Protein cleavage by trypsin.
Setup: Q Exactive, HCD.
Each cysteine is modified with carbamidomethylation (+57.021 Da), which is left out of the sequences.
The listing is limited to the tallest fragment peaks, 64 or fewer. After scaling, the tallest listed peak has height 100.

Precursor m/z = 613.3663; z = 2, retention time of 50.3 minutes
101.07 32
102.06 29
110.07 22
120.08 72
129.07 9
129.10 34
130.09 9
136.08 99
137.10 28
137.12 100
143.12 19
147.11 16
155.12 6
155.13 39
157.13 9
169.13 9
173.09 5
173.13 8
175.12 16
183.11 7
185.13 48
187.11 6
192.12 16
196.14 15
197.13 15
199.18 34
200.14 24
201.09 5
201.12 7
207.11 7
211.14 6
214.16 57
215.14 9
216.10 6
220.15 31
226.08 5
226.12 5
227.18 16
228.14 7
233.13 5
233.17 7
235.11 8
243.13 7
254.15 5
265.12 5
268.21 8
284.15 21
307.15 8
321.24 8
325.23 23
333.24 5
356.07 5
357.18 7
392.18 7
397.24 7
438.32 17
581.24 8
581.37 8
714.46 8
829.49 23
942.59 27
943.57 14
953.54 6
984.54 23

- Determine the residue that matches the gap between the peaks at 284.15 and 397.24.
  The residue mass of leucine or isoleucine (L/I) is 113.08, which matches the gap of 113.09.

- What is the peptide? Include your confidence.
  M[Oxidation]K[Label:13C(6)15N(2)]LDYILGLK[Label:13C(6)15N(2)]
ID confidence: 99%

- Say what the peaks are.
  136.08 = immonium Y; 137.12 = y_1-H2O; 155.13 = y_1; 220.15 = b_2-CH4SO; 268.21 = y_2; 284.15 = b_2; 325.23 = y_3; 392.18 = int LDY; 397.24 = b_3; 438.32 = y_4; 581.37 = p-CH4SO^2+; 714.46 = y_6; 829.49 = y_7; 942.59 = y_8